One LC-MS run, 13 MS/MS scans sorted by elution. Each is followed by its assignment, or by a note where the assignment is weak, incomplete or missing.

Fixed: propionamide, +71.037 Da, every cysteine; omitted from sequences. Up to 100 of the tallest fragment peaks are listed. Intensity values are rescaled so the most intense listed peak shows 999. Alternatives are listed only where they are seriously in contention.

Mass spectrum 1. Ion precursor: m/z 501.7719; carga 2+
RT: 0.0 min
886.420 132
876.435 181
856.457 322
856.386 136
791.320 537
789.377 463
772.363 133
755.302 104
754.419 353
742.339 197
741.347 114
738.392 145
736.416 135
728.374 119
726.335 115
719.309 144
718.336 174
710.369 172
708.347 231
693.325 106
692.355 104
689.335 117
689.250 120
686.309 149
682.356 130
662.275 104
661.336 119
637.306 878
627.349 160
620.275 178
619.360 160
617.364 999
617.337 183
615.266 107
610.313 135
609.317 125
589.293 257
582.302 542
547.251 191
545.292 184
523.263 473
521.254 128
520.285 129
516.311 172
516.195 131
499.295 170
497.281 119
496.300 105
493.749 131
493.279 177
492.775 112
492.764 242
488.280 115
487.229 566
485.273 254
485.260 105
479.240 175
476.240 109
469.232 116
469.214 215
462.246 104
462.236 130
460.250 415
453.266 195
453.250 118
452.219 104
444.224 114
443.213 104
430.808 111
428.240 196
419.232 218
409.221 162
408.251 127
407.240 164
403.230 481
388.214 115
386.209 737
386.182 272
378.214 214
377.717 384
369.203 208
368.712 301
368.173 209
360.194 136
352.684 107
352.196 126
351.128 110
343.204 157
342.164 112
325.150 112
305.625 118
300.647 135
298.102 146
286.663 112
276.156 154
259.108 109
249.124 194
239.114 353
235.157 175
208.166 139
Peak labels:
* 403.230 = y3+ +QQK
* 516.311 = y4+ +I
* 617.364 = y5+ +T
* 754.419 = y6+ +H
* 377.717 = y6++
* 428.240 = y7++ +T
* 249.124 = b2+ +FT
* 386.182 = b3+ +H
* 487.229 = b4+ +T
* 728.374 = b6+ +IQ
* 386.209 = y3-NH3+
* 499.295 = y4-NH3+
* 736.416 = y6-H2O+
* 368.712 = y6-H2O++
* 369.203 = y6-NH3++
* 419.232 = y7-H2O++
* 368.173 = b3-H2O+
* 469.214 = b4-H2O+
* 582.302 = b5-H2O+
* 710.369 = b6-H2O+
* 492.764 = p-H2O++
* 352.196 = internal-HTI
* 453.250 = internal-THTI
Matches:
1. FTHTIQQK (near certain, 99%)
Modified residues: none
Calculated mass: 1001.5294 Da
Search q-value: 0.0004
Precursor neutral mass: 1001.529 Da

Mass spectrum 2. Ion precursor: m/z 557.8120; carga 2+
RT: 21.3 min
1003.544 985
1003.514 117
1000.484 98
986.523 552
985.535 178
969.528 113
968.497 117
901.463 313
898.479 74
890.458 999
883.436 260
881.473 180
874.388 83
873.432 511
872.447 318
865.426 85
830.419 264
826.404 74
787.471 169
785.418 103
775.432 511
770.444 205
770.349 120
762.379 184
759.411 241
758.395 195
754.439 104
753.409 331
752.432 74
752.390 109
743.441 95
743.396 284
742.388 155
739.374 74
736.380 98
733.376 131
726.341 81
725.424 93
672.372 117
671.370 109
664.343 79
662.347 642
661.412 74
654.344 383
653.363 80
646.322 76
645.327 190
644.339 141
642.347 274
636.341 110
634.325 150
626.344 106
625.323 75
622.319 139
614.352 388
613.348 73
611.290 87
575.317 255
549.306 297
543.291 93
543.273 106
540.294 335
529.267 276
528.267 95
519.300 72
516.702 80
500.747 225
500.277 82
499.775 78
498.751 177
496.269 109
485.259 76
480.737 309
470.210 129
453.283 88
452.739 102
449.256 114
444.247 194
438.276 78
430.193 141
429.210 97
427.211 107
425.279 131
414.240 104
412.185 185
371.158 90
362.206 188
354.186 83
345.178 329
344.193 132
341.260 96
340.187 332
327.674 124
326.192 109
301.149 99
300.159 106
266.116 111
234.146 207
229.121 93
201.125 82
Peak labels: none
Matches: unknown
Precursor neutral mass: 1113.609 Da

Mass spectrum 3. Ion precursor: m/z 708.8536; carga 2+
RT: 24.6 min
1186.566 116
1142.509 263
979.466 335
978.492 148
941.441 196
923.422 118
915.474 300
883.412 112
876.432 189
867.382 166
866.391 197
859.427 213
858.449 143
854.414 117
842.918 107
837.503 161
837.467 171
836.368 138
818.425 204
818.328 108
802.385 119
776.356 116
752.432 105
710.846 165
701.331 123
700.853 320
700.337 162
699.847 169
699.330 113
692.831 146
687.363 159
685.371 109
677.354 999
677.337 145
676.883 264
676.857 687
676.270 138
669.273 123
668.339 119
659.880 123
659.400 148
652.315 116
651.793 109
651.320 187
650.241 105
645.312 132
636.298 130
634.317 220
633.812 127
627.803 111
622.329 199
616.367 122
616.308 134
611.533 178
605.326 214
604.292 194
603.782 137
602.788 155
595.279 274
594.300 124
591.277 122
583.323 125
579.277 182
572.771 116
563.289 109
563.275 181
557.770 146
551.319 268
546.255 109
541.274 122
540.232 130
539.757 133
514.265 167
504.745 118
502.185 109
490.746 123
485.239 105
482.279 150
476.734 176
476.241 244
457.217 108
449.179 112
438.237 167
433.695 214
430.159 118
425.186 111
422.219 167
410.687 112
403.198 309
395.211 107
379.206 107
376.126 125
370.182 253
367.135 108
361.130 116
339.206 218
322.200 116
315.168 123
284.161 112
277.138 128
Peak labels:
* 438.237 = y3+ +YQK
* 551.319 = y4+ +I
* 941.441 = y7+ +QM[Oxidation]D
* 539.757 = y8++ +H
* 603.782 = y9++ +Q
* 339.206 = b3+ +PLQ
* 866.391 = b7+
* 433.695 = b7++
* 979.466 = b8+ +I
* 1142.509 = b9+ +Y
* 923.422 = y7-H2O+
* 595.279 = y9-NH3++
* 651.320 = y10-H2O++
* 802.385 = b7-CH4SO+
* 425.186 = b7-NH3++
* 915.474 = b8-CH4SO+
* 676.857 = p-CH4SO++
* 699.847 = p-H2O++
* 700.337 = p-NH3++
* 677.354 = p-CH4SO++ isotope
Matches:
1. PLQHQM[Oxidation]DIYQK (near certain, 98%)
Modified residues: oxidation on M6
Calculated mass: 1415.6867 Da
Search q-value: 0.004
Precursor neutral mass: 1415.693 Da

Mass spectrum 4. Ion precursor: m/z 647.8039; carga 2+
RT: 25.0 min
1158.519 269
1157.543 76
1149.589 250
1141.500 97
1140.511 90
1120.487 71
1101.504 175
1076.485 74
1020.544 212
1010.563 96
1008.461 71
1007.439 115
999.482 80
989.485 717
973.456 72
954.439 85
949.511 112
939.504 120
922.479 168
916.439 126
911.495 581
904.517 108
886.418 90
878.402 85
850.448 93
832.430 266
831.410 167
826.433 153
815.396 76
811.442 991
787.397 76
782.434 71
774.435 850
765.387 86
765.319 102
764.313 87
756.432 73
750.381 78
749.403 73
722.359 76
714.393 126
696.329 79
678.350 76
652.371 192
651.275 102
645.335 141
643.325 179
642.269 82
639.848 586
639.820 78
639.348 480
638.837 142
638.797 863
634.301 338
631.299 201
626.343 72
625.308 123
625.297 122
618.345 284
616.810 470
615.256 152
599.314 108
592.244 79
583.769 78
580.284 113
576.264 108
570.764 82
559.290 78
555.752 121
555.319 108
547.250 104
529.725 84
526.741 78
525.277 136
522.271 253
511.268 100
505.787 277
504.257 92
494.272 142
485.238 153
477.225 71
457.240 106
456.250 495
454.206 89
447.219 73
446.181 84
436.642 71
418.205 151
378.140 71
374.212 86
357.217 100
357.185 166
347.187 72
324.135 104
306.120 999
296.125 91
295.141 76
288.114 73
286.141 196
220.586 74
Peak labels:
* 418.205 = y3+ +ENR
* 645.335 = y5+ +NL
* 831.410 = y6+ +W
* 989.485 = y8+ +SA
* 1157.543 = y10+ +GE[Dehydrated]
* 306.120 = b3+ +HGE[Dehydrated]
* 764.313 = b7+
* 1120.487 = b10+ +LEN
* 1140.511 = y10-NH3+
* 570.764 = y10-NH3++
* 288.114 = b3-H2O+
* 446.181 = b5-H2O+
* 638.797 = p-H2O++
Matches:
1. HGE[Dehydrated]SAWNLENR (very likely, 85%)
Modified residues: dehydration on E3
Calculated mass: 1293.5850 Da
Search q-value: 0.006
Precursor neutral mass: 1293.593 Da

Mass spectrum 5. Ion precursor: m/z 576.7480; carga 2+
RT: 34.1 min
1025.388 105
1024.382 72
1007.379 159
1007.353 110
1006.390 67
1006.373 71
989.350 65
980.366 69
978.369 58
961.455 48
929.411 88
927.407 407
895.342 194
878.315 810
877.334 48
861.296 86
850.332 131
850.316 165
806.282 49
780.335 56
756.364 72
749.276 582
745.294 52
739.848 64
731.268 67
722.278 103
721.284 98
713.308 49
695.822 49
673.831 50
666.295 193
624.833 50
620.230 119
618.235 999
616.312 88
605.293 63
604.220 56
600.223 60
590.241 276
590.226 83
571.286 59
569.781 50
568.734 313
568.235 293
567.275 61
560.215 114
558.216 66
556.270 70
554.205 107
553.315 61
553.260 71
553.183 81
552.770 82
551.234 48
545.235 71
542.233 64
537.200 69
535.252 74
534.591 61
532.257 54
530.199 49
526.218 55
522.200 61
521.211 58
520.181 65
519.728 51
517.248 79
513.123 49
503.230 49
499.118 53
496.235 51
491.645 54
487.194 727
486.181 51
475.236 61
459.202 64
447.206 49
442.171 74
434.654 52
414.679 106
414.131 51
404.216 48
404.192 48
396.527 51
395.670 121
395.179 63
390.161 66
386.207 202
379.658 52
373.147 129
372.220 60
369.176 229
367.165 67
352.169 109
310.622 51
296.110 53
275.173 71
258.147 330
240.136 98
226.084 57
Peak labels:
* 275.173 = y2+ +QK
* 404.216 = y3+ +E
* 535.252 = y4+ +M
* 666.295 = y5+ +M
* 780.335 = y6+ +N
* 927.407 = y7+ +F
* 226.084 = b2+ +QD[Dehydrated]
* 373.147 = b3+ +F
* 487.194 = b4+ +N
* 618.235 = b5+ +M
* 749.276 = b6+ +M
* 878.315 = b7+ +E
* 1006.373 = b8+ +Q
* 258.147 = y2-NH3+
* 386.207 = y3-H2O+
* 517.248 = y4-H2O+
* 1007.379 = y8-NH3+
* 600.223 = b5-H2O+
* 731.268 = b6-H2O+
* 861.296 = b7-NH3+
* 989.350 = b8-NH3+
* 459.202 = a4+
* 590.241 = a5+
* 721.284 = a6+
* 568.235 = p-NH3++
* 568.734 = p-NH3++ isotope
Matches:
1. QD[Dehydrated]FNMMEQK (very likely, 90%)
Modified residues: dehydration on D2
Calculated mass: 1151.4740 Da
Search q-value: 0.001
Precursor neutral mass: 1151.481 Da

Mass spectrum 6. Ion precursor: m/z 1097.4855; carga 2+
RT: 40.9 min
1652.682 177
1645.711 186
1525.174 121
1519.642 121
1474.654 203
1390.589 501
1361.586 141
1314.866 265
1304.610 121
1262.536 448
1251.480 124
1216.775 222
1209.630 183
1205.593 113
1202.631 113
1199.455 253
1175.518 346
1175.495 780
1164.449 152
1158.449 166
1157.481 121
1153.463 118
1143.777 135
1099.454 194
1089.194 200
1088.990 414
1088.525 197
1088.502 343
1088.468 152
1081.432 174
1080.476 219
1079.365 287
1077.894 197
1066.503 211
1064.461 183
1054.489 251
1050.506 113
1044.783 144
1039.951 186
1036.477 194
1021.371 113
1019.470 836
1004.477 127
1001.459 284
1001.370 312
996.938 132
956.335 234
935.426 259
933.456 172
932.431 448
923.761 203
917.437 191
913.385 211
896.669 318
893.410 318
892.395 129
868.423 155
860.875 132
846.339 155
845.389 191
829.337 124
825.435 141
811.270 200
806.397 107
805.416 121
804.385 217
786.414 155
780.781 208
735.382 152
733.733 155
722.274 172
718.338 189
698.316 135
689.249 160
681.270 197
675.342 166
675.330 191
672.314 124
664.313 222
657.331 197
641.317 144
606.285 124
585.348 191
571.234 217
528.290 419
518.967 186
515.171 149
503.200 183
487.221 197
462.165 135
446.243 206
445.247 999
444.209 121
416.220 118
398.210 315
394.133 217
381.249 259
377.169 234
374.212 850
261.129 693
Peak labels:
* 892.395 = y8+
* 1175.518 = y11+ +PGE
* 1262.536 = y12+ +S
* 1390.589 = y13+ +Q
* 1519.642 = y14+ +E
* 261.129 = b2+ +M[Oxidation]L
* 374.212 = b3+ +L
* 445.247 = b4+ +A
* 675.342 = b6+ +TE
* 804.385 = b7+ +E
* 932.431 = b8+ +Q
* 1019.470 = b9+ +S
* 1474.654 = b14+
* 1645.711 = b16+ +GN
* 1157.481 = y11-H2O+
* 381.249 = b4-CH4SO+
* 528.290 = b5-H2O+
* 657.331 = b6-H2O+
* 1001.459 = b9-H2O+
* 1088.502 = p-H2O++
* 1088.990 = p-NH3++
Matches:
1. M[Oxidation]LLATEEQSPGEGDGNCVTR (near certain, 99%)
Modified residues: oxidation on M1
Calculated mass: 2192.9678 Da
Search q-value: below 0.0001
Precursor neutral mass: 2192.956 Da

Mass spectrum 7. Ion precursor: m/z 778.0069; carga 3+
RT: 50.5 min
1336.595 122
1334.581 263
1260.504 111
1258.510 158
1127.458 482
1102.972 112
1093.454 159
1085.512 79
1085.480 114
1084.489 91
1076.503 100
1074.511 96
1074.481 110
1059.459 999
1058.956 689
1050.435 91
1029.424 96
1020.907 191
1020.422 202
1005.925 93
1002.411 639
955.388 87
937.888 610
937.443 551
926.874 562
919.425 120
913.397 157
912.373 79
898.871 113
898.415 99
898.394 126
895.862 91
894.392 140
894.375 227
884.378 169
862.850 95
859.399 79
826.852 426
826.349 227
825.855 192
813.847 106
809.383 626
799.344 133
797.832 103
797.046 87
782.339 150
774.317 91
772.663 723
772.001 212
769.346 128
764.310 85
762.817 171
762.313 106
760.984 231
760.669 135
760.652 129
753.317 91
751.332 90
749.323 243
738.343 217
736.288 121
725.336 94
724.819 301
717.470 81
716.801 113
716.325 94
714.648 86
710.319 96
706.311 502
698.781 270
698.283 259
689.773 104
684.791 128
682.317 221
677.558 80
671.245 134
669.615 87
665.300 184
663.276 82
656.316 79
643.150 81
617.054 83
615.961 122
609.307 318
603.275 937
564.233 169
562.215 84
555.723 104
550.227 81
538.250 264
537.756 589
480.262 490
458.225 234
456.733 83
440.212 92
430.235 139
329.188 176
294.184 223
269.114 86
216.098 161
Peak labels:
* 294.184 = y2+ +FK
* 480.262 = y3+ +W
* 609.307 = y4+ +E
* 738.343 = y5+ +E
* 809.383 = y6+ +A
* 937.443 = y7+ +Q
* 1074.511 = y8+ +H
* 537.756 = y8++
* 603.275 = y9++ +M
* 724.819 = y11++ +QN[Deamidated]
* 782.339 = y12++ +D
* 825.855 = y13++ +S
* 894.375 = y14++ +H
* 937.888 = y15++ +S
* 1002.411 = y16++ +E
* 1058.956 = y17++ +L
* 706.311 = y17+++
* 216.098 = b2+ +SQ
* 329.188 = b3+ +L
* 458.225 = b4+ +E
* 682.317 = b6+ +SH
* 769.346 = b7+ +S
* 884.378 = b8+ +D
* 1127.458 = b10+ +QN[Deamidated]
* 564.233 = b10++
* 1258.510 = b11+ +M
* 698.283 = b12++ +H
* 762.313 = b13++ +Q
* 797.832 = b14++ +A
* 926.874 = b16++ +EE
* 1093.454 = b18++ +WF
* 919.425 = y7-H2O+
* 1050.435 = y17-NH3++
* 440.212 = b4-H2O+
* 665.300 = b6-NH3+
* 751.332 = b7-H2O+
* 555.723 = b10-NH3++
* 689.773 = b12-NH3++
* 753.317 = b13-H2O++
* 772.001 = p-H2O+++
* 698.781 = b12++ isotope
* 762.817 = b13++ isotope
* 826.349 = y13++ isotope
* 826.852 = y13++ 2nd isotope
* 1059.459 = y17++ isotope
Matches:
1. SQLESHSDQN[Deamidated]MHQAEEWFK (very likely, 95%)
2. SQLESHSDQ[Deamidated]NMHQAEEWFK (long shot, 5%)
The site of the modification is ambiguous.
Modified residues: deamidation on N10
Calculated mass: 2330.9862 Da
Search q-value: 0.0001
Precursor neutral mass: 2330.999 Da

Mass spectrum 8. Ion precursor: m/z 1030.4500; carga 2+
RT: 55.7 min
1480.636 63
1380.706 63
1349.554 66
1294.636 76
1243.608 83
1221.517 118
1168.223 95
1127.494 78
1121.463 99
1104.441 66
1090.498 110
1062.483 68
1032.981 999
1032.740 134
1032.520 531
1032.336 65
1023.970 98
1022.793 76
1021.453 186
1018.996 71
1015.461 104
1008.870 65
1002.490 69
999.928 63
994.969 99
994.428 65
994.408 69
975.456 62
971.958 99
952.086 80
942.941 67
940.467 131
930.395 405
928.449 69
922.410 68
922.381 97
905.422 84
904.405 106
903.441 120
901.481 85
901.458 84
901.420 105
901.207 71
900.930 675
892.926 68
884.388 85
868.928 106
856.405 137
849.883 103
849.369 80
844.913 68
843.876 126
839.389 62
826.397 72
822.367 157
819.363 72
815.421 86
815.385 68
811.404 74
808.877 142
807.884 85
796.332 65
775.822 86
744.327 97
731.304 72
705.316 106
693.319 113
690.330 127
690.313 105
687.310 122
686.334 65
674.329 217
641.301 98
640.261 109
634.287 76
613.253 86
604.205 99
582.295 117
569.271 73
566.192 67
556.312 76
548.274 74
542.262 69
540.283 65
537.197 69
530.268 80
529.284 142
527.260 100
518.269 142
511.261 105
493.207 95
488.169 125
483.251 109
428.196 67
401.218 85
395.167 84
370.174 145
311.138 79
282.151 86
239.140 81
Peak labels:
* 518.269 = y4+
* 690.313 = y6+ +GN[Deamidated]
* 819.363 = y7+ +E
* 1121.463 = y9+ +QC
* 1349.554 = y11+ +EV
* 930.395 = y15++
* 511.261 = b4+
* 582.295 = b5+ +A
* 1104.441 = y9-NH3+
* 731.304 = y12-NH3++
* 693.319 = b6-H2O+
* 822.367 = b7-H2O+
* 1021.453 = p-H2O++
Matches:
1. TVYFAEEVQCEGN[Deamidated]SFHK (likely, 80%)
Precursor neutral mass: 2058.885 Da

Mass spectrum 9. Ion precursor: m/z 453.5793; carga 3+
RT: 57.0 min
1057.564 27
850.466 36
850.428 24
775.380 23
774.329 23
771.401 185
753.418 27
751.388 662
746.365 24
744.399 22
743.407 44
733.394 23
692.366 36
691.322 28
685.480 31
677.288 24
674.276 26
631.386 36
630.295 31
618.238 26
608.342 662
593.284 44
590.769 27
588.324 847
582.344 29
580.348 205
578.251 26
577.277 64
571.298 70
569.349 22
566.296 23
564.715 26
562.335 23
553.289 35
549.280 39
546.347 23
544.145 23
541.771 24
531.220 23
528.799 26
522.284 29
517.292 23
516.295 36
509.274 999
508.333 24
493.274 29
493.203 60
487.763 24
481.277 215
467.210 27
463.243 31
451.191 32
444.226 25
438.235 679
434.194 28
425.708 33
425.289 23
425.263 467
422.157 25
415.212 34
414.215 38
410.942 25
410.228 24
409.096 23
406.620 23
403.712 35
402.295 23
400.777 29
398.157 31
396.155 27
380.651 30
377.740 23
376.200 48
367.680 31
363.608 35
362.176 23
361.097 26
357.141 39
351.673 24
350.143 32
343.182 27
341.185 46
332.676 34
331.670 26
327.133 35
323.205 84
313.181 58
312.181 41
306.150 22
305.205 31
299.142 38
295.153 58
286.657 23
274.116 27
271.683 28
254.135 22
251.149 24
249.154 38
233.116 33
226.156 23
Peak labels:
* 312.181 = y2+ +HR
* 425.263 = y3+ +L
* 588.324 = y4+ +Y
* 751.388 = y5+ +Y
* 376.200 = y5++
* 850.466 = y6+ +V
* 566.296 = y9++ +LD[Dehydrated]A
* 438.235 = b4+
* 509.274 = b5+ +A
* 608.342 = b6+ +V
* 771.401 = b7+ +Y
* 295.153 = y2-NH3+
* 571.298 = y4-NH3+
* 367.680 = y5-NH3++
* 323.205 = b3-H2O+
* 481.277 = a5+
* 580.348 = a6+
* 743.407 = a7+
* 251.149 = internal-LH
* 299.142 = internal-YY-CO
* 327.133 = internal-YY
* 414.215 = internal-YLH
* 577.277 = internal-YYLH
Matches:
1. QVLD[Dehydrated]AVYYLHR (likely, 80%)
Precursor neutral mass: 1357.716 Da

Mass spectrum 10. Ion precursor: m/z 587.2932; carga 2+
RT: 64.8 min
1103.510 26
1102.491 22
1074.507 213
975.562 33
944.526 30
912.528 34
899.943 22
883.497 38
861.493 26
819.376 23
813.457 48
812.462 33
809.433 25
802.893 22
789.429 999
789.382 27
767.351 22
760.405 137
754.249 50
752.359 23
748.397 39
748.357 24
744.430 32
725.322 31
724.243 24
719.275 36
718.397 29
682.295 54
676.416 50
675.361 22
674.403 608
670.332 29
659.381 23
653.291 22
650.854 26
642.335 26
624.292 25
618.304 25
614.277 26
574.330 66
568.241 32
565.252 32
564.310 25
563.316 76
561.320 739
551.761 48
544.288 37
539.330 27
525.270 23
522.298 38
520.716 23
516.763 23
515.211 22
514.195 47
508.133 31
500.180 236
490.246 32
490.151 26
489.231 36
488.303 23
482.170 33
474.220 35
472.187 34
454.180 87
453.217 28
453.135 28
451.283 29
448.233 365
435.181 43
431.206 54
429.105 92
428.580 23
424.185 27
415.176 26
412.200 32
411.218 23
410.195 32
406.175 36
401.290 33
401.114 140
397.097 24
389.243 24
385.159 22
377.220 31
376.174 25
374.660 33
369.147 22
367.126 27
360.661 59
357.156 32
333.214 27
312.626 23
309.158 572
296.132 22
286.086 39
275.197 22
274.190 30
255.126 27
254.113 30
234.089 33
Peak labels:
* 274.190 = y2+ +VR
* 448.233 = y3+ +C
* 561.320 = y4+ +L
* 674.403 = y5+ +I
* 789.429 = y6+ +D
* 1074.507 = y9+ +D[Dehydrated]GM
* 254.113 = b3+ +VD[Dehydrated]G
* 385.159 = b4+ +M
* 500.180 = b5+ +D
* 431.206 = y3-NH3+
* 544.288 = y4-NH3+
* 482.170 = b5-H2O+
* 472.187 = a5+
* 286.086 = internal-D[Dehydrated]GM
* 401.114 = internal-D[Dehydrated]GMD
Matches:
1. VD[Dehydrated]GMDILCVR (very likely, 85%)
Modified residues: dehydration on D2
Calculated mass: 1172.5682 Da
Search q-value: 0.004
Precursor neutral mass: 1172.572 Da

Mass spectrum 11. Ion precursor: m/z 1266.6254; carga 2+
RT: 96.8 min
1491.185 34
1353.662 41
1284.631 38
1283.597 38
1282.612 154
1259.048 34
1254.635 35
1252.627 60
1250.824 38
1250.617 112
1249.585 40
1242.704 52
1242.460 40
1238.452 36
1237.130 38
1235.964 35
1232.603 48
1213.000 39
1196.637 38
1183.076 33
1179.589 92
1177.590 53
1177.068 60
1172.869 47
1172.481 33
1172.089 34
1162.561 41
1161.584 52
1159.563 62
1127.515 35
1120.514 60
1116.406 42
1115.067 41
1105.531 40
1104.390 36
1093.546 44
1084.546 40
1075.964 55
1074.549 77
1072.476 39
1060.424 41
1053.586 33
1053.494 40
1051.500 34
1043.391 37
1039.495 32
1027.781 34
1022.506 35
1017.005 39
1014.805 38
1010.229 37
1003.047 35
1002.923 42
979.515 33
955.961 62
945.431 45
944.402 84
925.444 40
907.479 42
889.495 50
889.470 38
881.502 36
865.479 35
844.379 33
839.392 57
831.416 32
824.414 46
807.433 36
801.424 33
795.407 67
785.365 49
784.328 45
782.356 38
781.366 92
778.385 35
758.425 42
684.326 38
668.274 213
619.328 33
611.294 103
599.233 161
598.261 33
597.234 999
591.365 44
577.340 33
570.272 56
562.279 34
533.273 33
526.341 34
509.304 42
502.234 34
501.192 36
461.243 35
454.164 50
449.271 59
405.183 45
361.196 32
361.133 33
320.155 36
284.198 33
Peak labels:
* 597.234 = y5+
* 668.274 = y6+ +A
* 781.366 = y7+ +L
* 944.402 = y8+ +Y
* 1072.476 = y9+ +Q
* 1282.612 = y11+ +PL
* 1353.662 = y12+ +A
* 1179.589 = b12+
* 1250.617 = b13+ +A
* 1161.584 = b12-H2O+
* 1232.603 = b13-H2O+
Matches:
1. YTIVVSATASDAAPLQYLAPYSGC (very likely, 90%)
Modified residues: only the fixed ones
Calculated mass: 2531.2254 Da
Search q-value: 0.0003
Precursor neutral mass: 2531.236 Da

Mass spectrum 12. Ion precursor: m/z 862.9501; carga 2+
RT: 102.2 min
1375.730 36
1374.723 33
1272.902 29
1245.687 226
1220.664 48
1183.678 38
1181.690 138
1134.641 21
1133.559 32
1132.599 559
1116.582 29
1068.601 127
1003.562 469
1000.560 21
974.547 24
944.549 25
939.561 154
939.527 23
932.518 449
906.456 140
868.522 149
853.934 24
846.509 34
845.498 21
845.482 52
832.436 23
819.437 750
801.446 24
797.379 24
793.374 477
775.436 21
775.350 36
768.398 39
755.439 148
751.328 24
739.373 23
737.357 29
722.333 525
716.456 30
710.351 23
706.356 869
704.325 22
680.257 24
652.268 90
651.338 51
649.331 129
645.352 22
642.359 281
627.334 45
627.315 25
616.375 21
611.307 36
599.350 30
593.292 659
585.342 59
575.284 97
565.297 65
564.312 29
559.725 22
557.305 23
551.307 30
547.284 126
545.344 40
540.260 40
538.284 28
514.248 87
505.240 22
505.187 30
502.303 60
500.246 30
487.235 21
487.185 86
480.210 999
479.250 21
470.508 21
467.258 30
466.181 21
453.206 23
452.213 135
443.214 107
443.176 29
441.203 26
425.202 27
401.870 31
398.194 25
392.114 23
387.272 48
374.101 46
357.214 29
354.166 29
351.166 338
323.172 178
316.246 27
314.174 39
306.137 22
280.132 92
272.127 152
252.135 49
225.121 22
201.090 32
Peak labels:
* 387.272 = y3+ +LVR
* 502.303 = y4+ +D
* 649.331 = y5+ +M[Oxidation]
* 706.356 = y6+ +G
* 819.437 = y7+ +L
* 932.518 = y8+ +L
* 1003.562 = y9+ +A
* 1132.599 = y10+ +E
* 1245.687 = y11+ +I
* 1374.723 = y12+ +E
* 280.132 = b3+ +[Glu->pyro-Glu]-EPA
* 351.166 = b4+ +A
* 480.210 = b5+ +E
* 593.292 = b6+ +I
* 722.333 = b7+ +E
* 793.374 = b8+ +A
* 906.456 = b9+ +L
* 642.359 = y6-CH4SO+
* 755.439 = y7-CH4SO+
* 868.522 = y8-CH4SO+
* 939.561 = y9-CH4SO+
* 1068.601 = y10-CH4SO+
* 1181.690 = y11-CH4SO+
* 575.284 = b6-H2O+
* 704.325 = b7-H2O+
* 252.135 = a3+
* 323.172 = a4+
* 452.213 = a5+
* 565.297 = a6+
* 853.934 = p-H2O++
* 443.214 = internal-AEIE
* 611.307 = internal-PAAEIE
* 1375.730 = y12+ isotope
Matches:
1. [Glu->pyro-Glu]-EPAAEIEALLGM[Oxidation]DLVR (likely, 75%)
Precursor neutral mass: 1723.886 Da

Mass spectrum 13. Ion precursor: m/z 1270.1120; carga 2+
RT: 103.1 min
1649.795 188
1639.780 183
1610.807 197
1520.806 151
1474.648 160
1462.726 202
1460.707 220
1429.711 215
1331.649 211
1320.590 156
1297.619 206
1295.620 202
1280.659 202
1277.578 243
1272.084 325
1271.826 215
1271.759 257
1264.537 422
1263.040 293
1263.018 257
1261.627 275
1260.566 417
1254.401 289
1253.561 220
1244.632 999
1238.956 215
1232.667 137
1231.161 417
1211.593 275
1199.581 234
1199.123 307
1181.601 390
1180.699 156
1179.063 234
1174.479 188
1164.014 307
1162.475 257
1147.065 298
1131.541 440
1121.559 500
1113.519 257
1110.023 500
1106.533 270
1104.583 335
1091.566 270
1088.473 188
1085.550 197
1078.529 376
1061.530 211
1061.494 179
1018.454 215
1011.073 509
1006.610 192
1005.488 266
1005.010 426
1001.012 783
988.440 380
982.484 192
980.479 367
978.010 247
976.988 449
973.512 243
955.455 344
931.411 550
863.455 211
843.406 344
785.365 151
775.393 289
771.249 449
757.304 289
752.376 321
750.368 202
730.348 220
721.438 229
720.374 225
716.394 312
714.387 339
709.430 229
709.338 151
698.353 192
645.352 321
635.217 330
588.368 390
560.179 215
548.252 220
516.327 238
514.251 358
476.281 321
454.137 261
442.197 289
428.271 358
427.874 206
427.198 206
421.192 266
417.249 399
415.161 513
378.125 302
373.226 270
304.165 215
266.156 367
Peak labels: none
Matches: no confident match
Precursor neutral mass: 2538.209 Da

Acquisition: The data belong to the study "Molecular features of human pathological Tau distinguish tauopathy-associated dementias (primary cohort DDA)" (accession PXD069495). Species sampled: Homo sapiens. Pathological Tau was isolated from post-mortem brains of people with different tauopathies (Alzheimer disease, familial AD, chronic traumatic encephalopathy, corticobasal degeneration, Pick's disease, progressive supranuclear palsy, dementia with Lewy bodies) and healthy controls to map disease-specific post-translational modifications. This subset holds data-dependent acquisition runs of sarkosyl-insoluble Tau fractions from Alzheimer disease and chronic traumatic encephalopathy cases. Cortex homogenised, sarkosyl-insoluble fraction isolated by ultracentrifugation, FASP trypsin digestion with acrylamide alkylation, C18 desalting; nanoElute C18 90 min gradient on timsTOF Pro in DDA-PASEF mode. The sample: material: cerebral cortex; clinical group: chronic traumatic encephalopathy; extract: sarkosyl-insoluble fraction. The enzyme used for digestion was trypsin. Acquisition instrument: timsTOF Pro.